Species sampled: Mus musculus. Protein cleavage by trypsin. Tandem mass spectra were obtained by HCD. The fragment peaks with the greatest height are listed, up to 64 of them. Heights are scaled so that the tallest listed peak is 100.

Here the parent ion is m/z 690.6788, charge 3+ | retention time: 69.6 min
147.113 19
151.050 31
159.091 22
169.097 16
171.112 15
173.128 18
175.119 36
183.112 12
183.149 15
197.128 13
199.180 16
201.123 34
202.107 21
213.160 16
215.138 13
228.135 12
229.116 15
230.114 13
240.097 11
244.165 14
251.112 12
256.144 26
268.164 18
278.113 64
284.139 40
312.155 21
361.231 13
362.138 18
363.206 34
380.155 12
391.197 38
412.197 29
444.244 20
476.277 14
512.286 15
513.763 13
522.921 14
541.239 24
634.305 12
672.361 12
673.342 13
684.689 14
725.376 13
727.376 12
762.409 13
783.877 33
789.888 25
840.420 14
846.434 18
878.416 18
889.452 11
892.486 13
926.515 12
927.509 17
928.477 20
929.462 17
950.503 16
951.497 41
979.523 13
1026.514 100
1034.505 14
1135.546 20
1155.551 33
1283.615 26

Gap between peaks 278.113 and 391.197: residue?
The match is leucine or isoleucine (L/I): gap 113.084, residue mass 113.084.

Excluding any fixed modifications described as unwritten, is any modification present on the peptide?
The answer is no.

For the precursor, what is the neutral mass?
That works out to 2069.015 Da: (m/z − 1.00728) × 3.

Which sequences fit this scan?
GGYILPWQEPAMNTHLSR, 99%

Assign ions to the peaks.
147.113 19 unassigned
151.050 31 unassigned
159.091 22 W immonium
169.097 16 unassigned
171.112 15 unassigned
173.128 18 unassigned
175.119 36 y(1)
183.112 12 unassigned
183.149 15 unassigned
197.128 13 unassigned
199.180 16 unassigned
201.123 34 unassigned
202.107 21 unassigned
213.160 16 unassigned
215.138 13 unassigned
228.135 12 unassigned
229.116 15 unassigned
230.114 13 unassigned
240.097 11 unassigned
244.165 14 unassigned
251.112 12 unassigned
256.144 26 unassigned
268.164 18 unassigned
278.113 64 b(3)
284.139 40 unassigned
312.155 21 unassigned
361.231 13 unassigned
362.138 18 unassigned
363.206 34 unassigned
380.155 12 unassigned
391.197 38 b(4)
412.197 29 internal PWQ
444.244 20 unassigned
476.277 14 unassigned
512.286 15 unassigned
513.763 13 y(9)++
522.921 14 unassigned
541.239 24 internal PWQE
634.305 12 unassigned
672.361 12 unassigned
673.342 13 unassigned
684.689 14 unassigned
725.376 13 unassigned
727.376 12 unassigned
762.409 13 unassigned
783.877 33 y(13)++
789.888 25 unassigned
840.420 14 y(14)++
846.434 18 unassigned
878.416 18 unassigned
889.452 11 unassigned
892.486 13 unassigned
926.515 12 unassigned
927.509 17 unassigned
928.477 20 unassigned
929.462 17 y(8)
950.503 16 unassigned
951.497 41 unassigned
979.523 13 unassigned
1026.514 100 y(9)
1034.505 14 unassigned
1135.546 20 unassigned
1155.551 33 y(10)
1283.615 26 y(11)